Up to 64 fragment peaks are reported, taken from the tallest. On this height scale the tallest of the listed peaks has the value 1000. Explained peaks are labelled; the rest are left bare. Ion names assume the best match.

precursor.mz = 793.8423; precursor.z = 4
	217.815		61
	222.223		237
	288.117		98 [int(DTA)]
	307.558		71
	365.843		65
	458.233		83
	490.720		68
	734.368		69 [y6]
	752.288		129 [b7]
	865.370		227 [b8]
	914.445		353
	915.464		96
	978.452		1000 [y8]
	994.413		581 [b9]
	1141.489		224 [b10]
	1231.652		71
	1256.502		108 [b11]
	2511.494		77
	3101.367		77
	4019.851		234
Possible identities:
1. [+42.0106]-ADDAAHELEFDTADAGASTTYPM[+15.9949]QC[+57.0215]SALR - strong
Modifications: acetylation on the N-terminus, oxidation on M23 and carbamidomethylation on C25
Formula: C131H198N36O52S2
Error: +0.1 ppm
Intensity explained: 62%
Taxon: Verticillium dahliae
Precursor neutral mass: 3171.340 Da
Order not shown by the fragments: A1-E7, T12-Y21, P22-M23, Q24-R29

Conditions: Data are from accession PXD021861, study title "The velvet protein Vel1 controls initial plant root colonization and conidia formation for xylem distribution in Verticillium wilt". Species sampled: Verticillium dahliae JR2. Experimental condition: strain: JR2; material: mycelium; medium: potato dextrose medium; time: 72 h growth; extract: GFP-Trap affinity pull-down. Proteins were digested with trypsin. MS instrument: Q Exactive HF. These are deconvoluted peaks, so an ion of higher charge, the precursor included, can appear at its 1+ m/z.